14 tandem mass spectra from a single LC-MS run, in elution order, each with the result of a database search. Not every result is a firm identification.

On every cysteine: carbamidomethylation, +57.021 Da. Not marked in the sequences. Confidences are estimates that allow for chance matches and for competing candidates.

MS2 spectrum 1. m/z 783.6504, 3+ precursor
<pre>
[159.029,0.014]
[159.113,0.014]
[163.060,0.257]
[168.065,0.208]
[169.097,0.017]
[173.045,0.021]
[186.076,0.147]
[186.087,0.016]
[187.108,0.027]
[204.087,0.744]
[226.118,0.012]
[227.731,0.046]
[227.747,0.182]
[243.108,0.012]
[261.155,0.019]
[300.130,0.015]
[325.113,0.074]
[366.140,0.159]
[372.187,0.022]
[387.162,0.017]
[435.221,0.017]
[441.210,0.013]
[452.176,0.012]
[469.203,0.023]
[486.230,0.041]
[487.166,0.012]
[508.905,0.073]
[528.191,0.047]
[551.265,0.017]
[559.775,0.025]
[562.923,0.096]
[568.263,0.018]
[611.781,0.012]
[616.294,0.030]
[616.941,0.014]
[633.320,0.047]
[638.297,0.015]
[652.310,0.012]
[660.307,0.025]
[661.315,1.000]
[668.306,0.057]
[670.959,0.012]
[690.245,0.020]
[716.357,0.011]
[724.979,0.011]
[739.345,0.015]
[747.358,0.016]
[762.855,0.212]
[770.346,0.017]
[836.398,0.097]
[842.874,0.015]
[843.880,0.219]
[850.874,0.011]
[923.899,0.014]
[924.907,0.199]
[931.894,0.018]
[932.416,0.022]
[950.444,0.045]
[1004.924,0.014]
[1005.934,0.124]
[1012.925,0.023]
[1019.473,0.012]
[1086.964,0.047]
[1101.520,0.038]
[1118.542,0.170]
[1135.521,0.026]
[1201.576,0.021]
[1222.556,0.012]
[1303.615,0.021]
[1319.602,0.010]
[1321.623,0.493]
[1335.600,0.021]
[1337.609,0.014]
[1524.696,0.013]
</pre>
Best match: GQN(HexNAc2Hex4)VSMFCSHK, probability 0.90
Formula: C93H149N19O47S2
Order taken from the database: G1-Q2, V4-S5, M6-K11
Fragment annotation: 168.065 = HexNAc-2H2O, 186.076 = HexNAc-H2O, 186.087 = b2, 204.087 = HexNAc, 300.130 = b3, 366.140 = HexHexNAc, 469.203 = b5-NH3, 486.230 = b5, 528.191 = Hex2HexNAc, 850.874 = Y2++, 931.894 = Y3++, 1012.925 = Y4++

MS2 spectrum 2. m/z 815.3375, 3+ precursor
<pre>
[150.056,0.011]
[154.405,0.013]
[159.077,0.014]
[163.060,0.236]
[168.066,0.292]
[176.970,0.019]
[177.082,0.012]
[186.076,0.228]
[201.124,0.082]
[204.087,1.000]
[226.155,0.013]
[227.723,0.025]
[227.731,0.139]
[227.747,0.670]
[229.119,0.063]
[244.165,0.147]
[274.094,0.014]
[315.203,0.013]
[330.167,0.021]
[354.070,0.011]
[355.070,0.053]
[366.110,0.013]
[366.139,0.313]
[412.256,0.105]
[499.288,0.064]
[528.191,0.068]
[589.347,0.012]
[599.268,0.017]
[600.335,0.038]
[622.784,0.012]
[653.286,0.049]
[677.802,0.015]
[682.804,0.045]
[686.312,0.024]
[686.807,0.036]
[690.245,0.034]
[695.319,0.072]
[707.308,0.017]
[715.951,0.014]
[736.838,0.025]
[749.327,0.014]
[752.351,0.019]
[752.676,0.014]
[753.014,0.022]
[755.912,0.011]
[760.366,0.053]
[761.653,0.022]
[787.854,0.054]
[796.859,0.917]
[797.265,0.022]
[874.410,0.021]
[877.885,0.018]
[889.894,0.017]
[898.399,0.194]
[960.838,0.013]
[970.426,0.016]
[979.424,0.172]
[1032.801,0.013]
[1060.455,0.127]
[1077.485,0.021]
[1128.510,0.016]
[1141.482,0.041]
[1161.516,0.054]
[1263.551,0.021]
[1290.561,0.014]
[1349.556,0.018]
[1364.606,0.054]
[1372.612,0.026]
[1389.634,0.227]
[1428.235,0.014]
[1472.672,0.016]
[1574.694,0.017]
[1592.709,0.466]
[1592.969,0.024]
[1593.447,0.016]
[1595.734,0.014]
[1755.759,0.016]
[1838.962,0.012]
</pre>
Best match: VETGEN(HexNAc2Hex4)CTSPAPK, probability 0.90
Formula: C96H158N18O53S
Order taken from the database: G4-E5, P12-K13
Fragment annotation: 159.077 = int(TG), 168.066 = HexNAc-2H2O, 186.076 = HexNAc-H2O, 201.124 = a2, 204.087 = HexNAc, 226.155 = y2-H2O, 229.119 = b2, 244.165 = y2, 315.203 = y3, 330.167 = b3, 366.139 = HexHexNAc, 412.256 = y4, 499.288 = y5, 528.191 = Hex2HexNAc, 599.268 = Y2+++, 600.335 = y6, 653.286 = Y3+++, 695.319 = Y0++, 707.308 = Y4+++, 760.366 = y7, 796.859 = Y1++, 874.410 = y8, 898.399 = Y2++, 979.424 = Y3++, 1141.482 = Y5++, 1161.516 = y11, 1290.561 = y12, 1389.634 = Y0, 1592.709 = Y1

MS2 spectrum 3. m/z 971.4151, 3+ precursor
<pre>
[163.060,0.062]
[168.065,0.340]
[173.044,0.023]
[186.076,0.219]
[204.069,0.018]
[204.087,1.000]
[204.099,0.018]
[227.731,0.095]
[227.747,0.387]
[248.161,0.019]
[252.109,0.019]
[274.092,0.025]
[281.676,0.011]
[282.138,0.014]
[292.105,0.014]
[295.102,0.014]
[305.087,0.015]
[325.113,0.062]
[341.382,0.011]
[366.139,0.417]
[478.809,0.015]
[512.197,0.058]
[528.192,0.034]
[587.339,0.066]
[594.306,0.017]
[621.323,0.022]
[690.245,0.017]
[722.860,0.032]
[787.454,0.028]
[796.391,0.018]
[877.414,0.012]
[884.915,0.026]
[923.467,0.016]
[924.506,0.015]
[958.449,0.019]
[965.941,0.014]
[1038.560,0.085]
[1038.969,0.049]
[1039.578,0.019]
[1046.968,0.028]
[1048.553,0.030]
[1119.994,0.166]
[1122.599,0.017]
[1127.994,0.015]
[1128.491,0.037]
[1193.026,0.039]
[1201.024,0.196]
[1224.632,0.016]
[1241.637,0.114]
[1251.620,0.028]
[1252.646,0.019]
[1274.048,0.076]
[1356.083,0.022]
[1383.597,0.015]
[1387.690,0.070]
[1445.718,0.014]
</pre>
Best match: NHSIPLETK plus an N-glycan near 1874 Da; its composition is open, probability 0.90
Fragment annotation: 168.065 = HexNAc-2H2O, 186.076 = HexNAc-H2O, 204.087 = HexNAc, 248.161 = y2, 252.109 = b2, 366.139 = HexHexNAc, 512.197 = HexHexNAcFuc, 528.192 = Hex2HexNAc, 587.339 = y5, 621.323 = Y1++, 722.860 = Y2++, 787.454 = y7, 884.915 = Y4++, 924.506 = y8, 965.941 = Y5++, 1038.560 = Y0, 1241.637 = Y1, 1387.690 = Y1+Fuc

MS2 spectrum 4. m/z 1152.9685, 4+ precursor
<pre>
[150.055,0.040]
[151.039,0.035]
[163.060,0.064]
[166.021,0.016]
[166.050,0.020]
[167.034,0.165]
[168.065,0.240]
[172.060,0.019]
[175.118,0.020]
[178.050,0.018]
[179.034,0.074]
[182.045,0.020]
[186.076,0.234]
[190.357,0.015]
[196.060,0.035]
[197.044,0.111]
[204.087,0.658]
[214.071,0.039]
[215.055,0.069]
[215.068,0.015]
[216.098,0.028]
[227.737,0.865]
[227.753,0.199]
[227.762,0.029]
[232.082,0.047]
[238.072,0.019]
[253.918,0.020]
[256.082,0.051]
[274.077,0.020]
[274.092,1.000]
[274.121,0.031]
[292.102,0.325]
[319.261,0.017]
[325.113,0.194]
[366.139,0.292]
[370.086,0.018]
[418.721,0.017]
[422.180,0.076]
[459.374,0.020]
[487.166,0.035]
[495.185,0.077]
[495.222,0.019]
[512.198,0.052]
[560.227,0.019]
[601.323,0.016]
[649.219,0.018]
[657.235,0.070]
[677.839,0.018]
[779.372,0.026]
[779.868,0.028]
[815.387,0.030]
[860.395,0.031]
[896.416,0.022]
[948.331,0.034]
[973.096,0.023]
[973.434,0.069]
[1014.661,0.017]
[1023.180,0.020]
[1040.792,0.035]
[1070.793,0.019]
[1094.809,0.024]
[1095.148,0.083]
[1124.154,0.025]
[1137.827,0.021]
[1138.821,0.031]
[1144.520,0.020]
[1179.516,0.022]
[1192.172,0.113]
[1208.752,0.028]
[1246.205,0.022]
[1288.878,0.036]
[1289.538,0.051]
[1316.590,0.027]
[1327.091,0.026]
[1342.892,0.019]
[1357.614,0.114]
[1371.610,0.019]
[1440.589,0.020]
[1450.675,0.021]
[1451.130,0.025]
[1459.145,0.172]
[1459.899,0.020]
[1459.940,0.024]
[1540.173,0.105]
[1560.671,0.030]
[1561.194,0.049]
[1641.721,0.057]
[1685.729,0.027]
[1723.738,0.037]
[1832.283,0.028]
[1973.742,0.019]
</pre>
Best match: unidentified

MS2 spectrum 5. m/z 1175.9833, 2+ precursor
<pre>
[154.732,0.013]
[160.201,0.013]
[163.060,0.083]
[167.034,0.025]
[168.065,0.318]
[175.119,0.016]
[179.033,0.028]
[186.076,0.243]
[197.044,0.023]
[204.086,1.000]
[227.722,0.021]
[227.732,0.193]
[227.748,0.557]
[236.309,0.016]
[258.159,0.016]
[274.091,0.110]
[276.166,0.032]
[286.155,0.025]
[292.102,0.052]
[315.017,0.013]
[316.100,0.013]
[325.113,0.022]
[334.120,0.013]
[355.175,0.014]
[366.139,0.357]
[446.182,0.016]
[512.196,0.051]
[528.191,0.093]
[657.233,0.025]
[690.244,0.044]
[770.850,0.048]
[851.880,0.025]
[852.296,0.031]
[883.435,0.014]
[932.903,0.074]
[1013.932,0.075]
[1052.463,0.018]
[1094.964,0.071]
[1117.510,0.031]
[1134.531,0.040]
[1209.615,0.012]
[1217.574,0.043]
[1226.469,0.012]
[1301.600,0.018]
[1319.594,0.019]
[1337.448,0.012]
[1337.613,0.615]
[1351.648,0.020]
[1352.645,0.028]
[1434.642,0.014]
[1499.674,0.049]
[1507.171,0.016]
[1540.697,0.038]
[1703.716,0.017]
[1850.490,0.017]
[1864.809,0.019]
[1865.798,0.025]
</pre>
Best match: VWCLGNETR with an N-glycan of about 1216 Da, composition not settled, probability 0.90
Fragment annotation: 168.065 = HexNAc-2H2O, 175.119 = y1, 186.076 = HexNAc-H2O, 204.086 = HexNAc, 258.159 = a2, 276.166 = y2, 286.155 = b2, 366.139 = HexHexNAc, 446.182 = b3, 528.191 = Hex2HexNAc, 770.850 = Y2++, 851.880 = Y3++, 932.903 = Y4++, 1013.932 = Y5++, 1134.531 = Y0, 1337.613 = Y1, 1540.697 = Y2, 1864.809 = Y4, 1865.798 = Y4 iso1

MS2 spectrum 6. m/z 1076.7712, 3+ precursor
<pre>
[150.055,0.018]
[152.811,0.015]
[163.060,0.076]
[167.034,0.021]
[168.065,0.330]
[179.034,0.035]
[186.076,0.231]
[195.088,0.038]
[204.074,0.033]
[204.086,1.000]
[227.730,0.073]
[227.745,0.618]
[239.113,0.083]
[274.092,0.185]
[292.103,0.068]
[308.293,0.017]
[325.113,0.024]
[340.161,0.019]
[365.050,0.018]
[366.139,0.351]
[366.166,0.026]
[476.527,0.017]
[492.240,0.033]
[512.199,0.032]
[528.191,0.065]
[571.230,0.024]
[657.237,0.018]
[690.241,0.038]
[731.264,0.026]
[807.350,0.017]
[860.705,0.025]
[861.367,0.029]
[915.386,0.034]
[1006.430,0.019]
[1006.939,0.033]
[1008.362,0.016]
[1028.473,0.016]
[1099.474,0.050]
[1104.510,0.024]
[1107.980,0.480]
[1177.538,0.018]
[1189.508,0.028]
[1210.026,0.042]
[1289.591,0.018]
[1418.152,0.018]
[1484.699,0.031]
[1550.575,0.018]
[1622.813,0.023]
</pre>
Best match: THTCACPTNFYLAADNR carrying about 1216 Da of N-glycan of unsettled composition, probability 0.90
Fragment annotation: 168.065 = HexNAc-2H2O, 186.076 = HexNAc-H2O, 204.086 = HexNAc, 239.113 = b2, 340.161 = b3, 366.139 = HexHexNAc, 528.191 = Hex2HexNAc, 571.230 = b5, 731.264 = b6, 860.705 = Y3+++, 1006.430 = Y0++, 1006.939 = Y0++ iso1, 1107.980 = Y1++

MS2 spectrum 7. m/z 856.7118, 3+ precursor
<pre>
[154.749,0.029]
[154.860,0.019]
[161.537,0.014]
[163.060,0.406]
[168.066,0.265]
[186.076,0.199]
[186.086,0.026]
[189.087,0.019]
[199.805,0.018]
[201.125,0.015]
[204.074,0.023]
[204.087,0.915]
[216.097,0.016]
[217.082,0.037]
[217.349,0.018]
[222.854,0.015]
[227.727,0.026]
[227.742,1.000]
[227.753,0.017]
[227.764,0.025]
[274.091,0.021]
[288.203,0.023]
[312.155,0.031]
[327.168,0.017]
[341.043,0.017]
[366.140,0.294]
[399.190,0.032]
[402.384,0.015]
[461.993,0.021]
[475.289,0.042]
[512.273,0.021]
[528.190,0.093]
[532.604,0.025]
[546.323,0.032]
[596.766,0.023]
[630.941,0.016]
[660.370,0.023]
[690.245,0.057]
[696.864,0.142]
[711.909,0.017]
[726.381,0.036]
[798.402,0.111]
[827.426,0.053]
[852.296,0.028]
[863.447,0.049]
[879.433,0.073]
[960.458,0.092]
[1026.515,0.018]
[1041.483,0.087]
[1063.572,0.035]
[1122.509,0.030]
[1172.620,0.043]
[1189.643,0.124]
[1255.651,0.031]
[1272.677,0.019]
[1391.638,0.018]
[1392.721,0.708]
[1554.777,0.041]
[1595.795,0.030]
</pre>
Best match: DTLSIN(HexNAc2Hex6)ATNIK, probability 0.90
Formula: C102H174N16O59
Order taken from the database: D1-T2, L3-I5, T8-K11
Fragment annotation: 168.066 = HexNAc-2H2O, 186.076 = HexNAc-H2O, 186.086 = int(NA), 189.087 = a2, 201.125 = int(LS), 204.087 = HexNAc, 216.097 = int(TN), 217.082 = b2, 312.155 = b3-H2O, 366.140 = HexHexNAc, 399.190 = b4-H2O, 475.289 = y4, 512.273 = b5-H2O, 528.190 = Hex2HexNAc, 532.604 = Y2+++, 546.323 = y5, 660.370 = y6, 696.864 = Y1++, 798.402 = b8-H2O, 879.433 = Y3++, 960.458 = Y4++, 1026.515 = b10-NH3, 1041.483 = Y5++, 1189.643 = Y0, 1392.721 = Y1, 1595.795 = Y2

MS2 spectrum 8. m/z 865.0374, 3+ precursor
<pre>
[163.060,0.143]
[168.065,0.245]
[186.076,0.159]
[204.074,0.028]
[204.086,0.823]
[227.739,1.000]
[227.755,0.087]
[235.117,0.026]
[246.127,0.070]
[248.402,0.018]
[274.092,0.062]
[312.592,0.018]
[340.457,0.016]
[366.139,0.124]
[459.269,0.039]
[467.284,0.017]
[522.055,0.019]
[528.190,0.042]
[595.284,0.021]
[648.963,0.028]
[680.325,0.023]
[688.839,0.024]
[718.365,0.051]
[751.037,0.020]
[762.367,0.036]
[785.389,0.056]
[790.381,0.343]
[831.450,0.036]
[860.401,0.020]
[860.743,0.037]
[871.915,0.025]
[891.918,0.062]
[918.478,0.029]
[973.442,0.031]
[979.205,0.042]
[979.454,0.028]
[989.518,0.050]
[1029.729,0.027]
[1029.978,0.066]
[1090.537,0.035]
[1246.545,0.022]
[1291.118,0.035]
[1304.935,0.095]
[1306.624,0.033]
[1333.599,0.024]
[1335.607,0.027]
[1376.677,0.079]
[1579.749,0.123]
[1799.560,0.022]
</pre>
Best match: CLN(HexNAc2Hex5)ASLCVGGVAR, probability 0.90
Formula: C101H173N21O53S2
Order taken from the database: C1-N3, C7-V8, G9-R13
Fragment annotation: 168.065 = HexNAc-2H2O, 186.076 = HexNAc-H2O, 204.086 = HexNAc, 246.127 = a2, 366.139 = HexHexNAc, 459.269 = y5, 528.190 = Hex2HexNAc, 648.963 = Y3+++, 688.839 = Y0++, 718.365 = y7, 790.381 = Y1++, 831.450 = y8, 891.918 = Y2++, 918.478 = y9, 989.518 = y10, 1376.677 = Y0, 1579.749 = Y1

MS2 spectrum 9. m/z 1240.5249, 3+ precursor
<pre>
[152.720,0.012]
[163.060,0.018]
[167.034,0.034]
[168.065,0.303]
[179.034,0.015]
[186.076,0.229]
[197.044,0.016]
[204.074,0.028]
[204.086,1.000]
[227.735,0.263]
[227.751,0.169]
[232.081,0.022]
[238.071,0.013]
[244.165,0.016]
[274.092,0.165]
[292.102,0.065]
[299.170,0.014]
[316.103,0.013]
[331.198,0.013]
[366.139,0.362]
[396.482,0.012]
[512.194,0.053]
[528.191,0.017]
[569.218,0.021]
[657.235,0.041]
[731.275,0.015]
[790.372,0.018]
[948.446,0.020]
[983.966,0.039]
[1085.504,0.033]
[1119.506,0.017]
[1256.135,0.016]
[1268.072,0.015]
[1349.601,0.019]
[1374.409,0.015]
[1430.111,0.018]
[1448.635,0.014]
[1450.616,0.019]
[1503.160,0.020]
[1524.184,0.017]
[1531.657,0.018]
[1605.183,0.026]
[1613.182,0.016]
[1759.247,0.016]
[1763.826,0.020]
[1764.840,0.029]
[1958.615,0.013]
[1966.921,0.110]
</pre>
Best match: NAIQAFGNGTDVNMSPK carrying about 1956 Da of N-glycan of unsettled composition, probability 0.90
Fragment annotation: 168.065 = HexNAc-2H2O, 186.076 = HexNAc-H2O, 204.086 = HexNAc, 244.165 = y2, 299.170 = b3, 331.198 = y3, 366.139 = HexHexNAc, 512.194 = HexHexNAcFuc, 528.191 = Hex2HexNAc, 790.372 = y7, 948.446 = y9, 983.966 = Y1++, 1085.504 = Y2++, 1119.506 = y11, 1448.635 = y14-NH3, 1763.826 = Y0, 1764.840 = Y0 iso1, 1966.921 = Y1

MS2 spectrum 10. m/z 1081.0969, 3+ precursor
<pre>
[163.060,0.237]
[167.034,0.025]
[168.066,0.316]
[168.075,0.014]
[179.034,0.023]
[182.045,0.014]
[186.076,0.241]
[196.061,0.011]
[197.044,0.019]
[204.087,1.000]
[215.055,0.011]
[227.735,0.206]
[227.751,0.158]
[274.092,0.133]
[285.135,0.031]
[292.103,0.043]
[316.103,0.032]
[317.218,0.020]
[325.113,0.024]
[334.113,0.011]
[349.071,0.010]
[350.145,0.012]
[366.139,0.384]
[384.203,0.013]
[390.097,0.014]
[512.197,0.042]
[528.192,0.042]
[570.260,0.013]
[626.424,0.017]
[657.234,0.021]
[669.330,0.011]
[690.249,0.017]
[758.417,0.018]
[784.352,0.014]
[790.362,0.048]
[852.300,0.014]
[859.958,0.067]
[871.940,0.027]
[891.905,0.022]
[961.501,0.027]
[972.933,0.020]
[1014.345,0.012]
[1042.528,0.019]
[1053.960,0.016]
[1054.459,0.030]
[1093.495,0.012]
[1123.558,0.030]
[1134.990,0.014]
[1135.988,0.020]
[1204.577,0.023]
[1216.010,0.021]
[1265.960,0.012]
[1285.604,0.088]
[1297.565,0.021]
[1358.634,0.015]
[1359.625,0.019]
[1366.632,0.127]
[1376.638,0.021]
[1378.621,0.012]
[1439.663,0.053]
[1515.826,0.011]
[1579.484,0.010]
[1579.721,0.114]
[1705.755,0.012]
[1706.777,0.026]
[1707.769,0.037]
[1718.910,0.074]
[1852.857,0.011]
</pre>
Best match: TNYTIDVYEMK with an N-glycan of about 1865 Da, composition not settled, probability 0.90
Fragment annotation: 168.066 = HexNAc-2H2O, 186.076 = HexNAc-H2O, 204.087 = HexNAc, 366.139 = HexHexNAc, 528.192 = Hex2HexNAc, 570.260 = y4, 669.330 = y5, 784.352 = y6, 790.362 = b7-NH3, 891.905 = Y2++, 972.933 = Y3++, 1053.960 = Y4++, 1054.459 = Y4++ iso1, 1134.990 = Y5++, 1376.638 = Y0, 1579.721 = Y1

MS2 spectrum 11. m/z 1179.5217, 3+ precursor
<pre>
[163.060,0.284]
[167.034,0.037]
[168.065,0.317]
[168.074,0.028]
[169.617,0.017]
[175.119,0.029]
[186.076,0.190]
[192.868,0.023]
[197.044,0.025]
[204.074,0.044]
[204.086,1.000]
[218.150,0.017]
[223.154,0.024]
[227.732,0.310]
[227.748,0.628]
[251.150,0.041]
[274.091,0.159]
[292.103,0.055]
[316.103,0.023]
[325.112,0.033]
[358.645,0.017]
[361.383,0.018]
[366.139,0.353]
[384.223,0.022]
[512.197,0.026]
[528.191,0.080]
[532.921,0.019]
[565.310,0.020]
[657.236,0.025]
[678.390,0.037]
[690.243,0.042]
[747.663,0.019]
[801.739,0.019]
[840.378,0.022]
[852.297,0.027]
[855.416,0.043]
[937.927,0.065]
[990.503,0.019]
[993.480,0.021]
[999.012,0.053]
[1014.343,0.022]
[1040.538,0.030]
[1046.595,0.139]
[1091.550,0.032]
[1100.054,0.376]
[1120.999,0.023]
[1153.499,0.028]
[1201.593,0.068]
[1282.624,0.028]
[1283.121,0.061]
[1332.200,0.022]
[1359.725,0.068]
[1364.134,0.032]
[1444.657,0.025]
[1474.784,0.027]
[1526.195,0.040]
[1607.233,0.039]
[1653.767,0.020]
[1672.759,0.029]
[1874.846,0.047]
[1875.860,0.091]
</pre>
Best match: HLNASNPSEPATVIFTAAR carrying about 1541 Da of N-glycan of unsettled composition, probability 0.90
Fragment annotation: 168.065 = HexNAc-2H2O, 175.119 = y1, 186.076 = HexNAc-H2O, 204.086 = HexNAc, 223.154 = a2, 251.150 = b2, 366.139 = HexHexNAc, 528.191 = Hex2HexNAc, 565.310 = y5, 678.390 = y6, 855.416 = Y3+++, 1046.595 = y10, 1100.054 = Y1++, 1201.593 = Y2++, 1282.624 = Y3++, 1283.121 = Y3++ iso1, 1359.725 = y13

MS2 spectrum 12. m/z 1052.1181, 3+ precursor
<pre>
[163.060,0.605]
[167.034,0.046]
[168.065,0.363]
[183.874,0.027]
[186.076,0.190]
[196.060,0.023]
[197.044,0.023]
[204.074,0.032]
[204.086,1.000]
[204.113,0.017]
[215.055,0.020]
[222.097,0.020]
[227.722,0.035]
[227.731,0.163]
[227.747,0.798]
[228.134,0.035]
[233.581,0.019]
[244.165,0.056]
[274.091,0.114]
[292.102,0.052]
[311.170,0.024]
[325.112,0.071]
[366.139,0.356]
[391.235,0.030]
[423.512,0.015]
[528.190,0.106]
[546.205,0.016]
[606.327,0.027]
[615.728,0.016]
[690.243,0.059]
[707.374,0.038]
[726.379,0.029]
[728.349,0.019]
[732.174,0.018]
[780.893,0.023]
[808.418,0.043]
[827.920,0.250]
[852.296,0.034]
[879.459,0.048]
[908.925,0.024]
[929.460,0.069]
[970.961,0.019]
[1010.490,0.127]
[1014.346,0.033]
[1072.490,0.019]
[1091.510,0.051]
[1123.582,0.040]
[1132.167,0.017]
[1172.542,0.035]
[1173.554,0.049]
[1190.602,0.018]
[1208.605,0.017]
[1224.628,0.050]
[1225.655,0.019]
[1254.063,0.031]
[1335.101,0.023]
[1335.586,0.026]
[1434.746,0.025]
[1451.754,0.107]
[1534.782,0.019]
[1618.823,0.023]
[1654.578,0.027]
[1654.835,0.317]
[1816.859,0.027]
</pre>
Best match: NLTLMATTSQFPK plus an N-glycan near 1703 Da; its composition is open, probability 0.90
Fragment annotation: 168.065 = HexNAc-2H2O, 186.076 = HexNAc-H2O, 204.086 = HexNAc, 228.134 = b2, 244.165 = y2, 311.170 = b3-H2O, 366.139 = HexHexNAc, 391.235 = y3, 528.190 = Hex2HexNAc, 606.327 = y5, 707.374 = y6, 726.379 = Y0++, 808.418 = y7, 827.920 = Y1++, 879.459 = y8, 929.460 = Y2++, 1010.490 = y9, 1091.510 = Y4++, 1123.582 = y10, 1172.542 = Y5++, 1190.602 = b11-H2O, 1208.605 = b11, 1224.628 = y11, 1451.754 = Y0, 1654.835 = Y1

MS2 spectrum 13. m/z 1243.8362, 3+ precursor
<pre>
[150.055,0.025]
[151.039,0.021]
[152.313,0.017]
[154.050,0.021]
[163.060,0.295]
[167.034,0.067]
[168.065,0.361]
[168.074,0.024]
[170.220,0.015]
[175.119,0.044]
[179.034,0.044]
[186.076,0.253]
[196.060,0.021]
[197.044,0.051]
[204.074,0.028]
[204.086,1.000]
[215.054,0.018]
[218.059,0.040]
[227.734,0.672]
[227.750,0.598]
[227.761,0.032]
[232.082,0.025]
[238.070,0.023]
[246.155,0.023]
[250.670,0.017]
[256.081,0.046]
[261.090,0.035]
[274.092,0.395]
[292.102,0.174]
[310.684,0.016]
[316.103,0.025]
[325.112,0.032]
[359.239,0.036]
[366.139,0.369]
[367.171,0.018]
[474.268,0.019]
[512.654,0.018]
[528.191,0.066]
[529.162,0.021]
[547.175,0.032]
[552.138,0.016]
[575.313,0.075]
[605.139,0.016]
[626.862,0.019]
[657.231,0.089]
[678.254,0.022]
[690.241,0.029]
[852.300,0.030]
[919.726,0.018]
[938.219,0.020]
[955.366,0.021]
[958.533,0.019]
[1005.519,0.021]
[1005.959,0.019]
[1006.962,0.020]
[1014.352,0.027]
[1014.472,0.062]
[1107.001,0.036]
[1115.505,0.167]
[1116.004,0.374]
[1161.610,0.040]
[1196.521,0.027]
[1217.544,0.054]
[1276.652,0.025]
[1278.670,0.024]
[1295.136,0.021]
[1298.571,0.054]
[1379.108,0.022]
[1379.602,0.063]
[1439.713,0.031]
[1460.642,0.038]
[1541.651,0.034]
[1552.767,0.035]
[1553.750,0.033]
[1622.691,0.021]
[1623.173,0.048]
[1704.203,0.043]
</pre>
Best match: GCMESINYNGVNITDLAR with an N-glycan of about 1703 Da, composition not settled, probability 0.90
Fragment annotation: 168.065 = HexNAc-2H2O, 175.119 = y1, 186.076 = HexNAc-H2O, 204.086 = HexNAc, 218.059 = b2, 246.155 = y2, 359.239 = y3, 366.139 = HexHexNAc, 474.268 = y4, 528.191 = Hex2HexNAc, 575.313 = y5, 678.254 = b6, 955.366 = b8, 958.533 = y9, 1115.505 = Y1++, 1116.004 = Y1++ iso1, 1379.108 = Y4++, 1379.602 = Y4++ iso1

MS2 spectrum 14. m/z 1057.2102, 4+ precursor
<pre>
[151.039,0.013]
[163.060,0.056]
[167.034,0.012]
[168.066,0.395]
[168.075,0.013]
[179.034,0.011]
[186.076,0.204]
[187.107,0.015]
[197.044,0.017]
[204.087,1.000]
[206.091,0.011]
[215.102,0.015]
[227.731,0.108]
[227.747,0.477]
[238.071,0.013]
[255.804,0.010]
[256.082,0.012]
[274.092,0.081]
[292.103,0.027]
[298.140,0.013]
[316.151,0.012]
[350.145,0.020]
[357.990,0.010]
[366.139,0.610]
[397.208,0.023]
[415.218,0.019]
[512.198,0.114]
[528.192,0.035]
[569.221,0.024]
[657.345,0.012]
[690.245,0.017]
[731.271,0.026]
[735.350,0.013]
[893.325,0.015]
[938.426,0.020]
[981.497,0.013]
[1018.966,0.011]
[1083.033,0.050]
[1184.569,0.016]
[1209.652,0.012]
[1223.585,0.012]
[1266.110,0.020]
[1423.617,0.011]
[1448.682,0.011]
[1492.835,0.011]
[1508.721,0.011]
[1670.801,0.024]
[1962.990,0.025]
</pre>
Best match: DVTVIEGEVATISCQVN(HexNAc5Hex5Fuc1NeuAc1)K isolated at M+1, probability 0.90
Formula: C169H282N28O93S
Order taken from the database: D1-V2, I5-E6, G7-I12, S13-K18
Fragment annotation: 168.066 = HexNAc-2H2O, 186.076 = HexNAc-H2O, 187.107 = a2, 204.087 = HexNAc, 215.102 = b2, 274.092 = NeuAc-H2O, 292.103 = NeuAc, 298.140 = b3-H2O, 316.151 = b3, 366.139 = HexHexNAc, 397.208 = b4-H2O, 415.218 = b4, 512.198 = HexHexNAcFuc, 528.192 = Hex2HexNAc, 657.345 = b6, 735.350 = y6, 981.497 = Y0++, 1083.033 = Y1++, 1184.569 = Y2++

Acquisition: Enzymatic digestion was performed using trypsin. The method of fragmentation was HCD.